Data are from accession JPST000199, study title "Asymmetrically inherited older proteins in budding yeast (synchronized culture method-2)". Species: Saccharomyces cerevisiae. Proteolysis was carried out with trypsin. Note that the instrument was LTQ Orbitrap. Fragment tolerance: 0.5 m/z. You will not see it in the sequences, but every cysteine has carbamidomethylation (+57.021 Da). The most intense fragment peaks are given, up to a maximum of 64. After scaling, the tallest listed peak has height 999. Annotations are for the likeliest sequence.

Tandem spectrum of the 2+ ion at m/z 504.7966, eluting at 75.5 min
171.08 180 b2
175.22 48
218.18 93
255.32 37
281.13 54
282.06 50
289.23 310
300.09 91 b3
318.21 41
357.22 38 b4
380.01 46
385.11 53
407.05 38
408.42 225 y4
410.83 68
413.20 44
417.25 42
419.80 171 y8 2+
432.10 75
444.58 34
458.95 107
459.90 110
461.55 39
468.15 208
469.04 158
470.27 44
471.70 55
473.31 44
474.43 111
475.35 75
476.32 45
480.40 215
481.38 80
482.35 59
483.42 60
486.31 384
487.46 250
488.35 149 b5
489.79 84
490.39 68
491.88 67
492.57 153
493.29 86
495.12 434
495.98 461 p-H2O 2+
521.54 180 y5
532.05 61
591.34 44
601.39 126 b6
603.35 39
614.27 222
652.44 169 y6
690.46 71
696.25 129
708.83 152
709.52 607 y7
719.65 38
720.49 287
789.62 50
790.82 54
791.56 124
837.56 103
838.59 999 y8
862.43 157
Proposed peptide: GIEGMILAAK[+6.0201]
Estimated confidence: high
Chemical formula: C38[13C]6H79N11O13S | Monoisotopic mass: 1007.5781 Da | Share of listed intensity explained: 38% | Cleavages seen: 5 of 9 | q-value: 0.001 | Protein: CTP synthase 2 (URA8, P38627) | Residues: 382-391 | Precursor neutral mass: 1007.579 Da | Stretches of unproven order: G1-I2, L7-K10